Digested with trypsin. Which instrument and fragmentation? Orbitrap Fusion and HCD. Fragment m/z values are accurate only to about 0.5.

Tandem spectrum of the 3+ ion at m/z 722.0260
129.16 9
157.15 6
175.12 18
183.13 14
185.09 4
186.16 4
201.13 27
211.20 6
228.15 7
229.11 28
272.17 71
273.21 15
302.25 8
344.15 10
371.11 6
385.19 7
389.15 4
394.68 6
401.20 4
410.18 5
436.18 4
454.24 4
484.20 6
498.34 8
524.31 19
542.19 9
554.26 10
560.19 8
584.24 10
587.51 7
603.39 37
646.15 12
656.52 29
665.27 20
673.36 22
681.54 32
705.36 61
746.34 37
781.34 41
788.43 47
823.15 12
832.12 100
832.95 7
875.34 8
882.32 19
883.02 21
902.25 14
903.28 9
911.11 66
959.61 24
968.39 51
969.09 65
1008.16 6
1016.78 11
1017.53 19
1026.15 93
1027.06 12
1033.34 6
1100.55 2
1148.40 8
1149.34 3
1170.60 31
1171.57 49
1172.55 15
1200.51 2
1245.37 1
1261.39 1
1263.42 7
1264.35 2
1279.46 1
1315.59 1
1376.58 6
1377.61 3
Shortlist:
#1 LDDGTTAESTRNN(+0.98)GKPALFR (85%)
#2 other (15%)
PTMs: deamidation on N13; Chemical formula: C90H146N28O34; Intensity explained: 53%; Bond coverage: 12 of 19; Neutral mass: 2163.056 Da
Fragment assignments:
157.15	y1-H2O
175.12	y1
201.13	a2
211.20	b2-H2O
229.11	b2
302.25	y5++ or b6++
344.15	b3
394.68	y7++
401.20	b4
484.20	b5-H2O
587.51	y10++
603.39	y5
646.15	y18+++
681.54	y12++
746.34	y13++
781.34	b15++ or y14++
788.43	y7
823.15	y15-H2O++
832.12	y15++
882.32	y16++
911.11	y17++
959.61	y18-H2O++
968.39	y18++
1017.53	y9
1026.15	y19++
1376.58	b13
1377.61	b13 isotope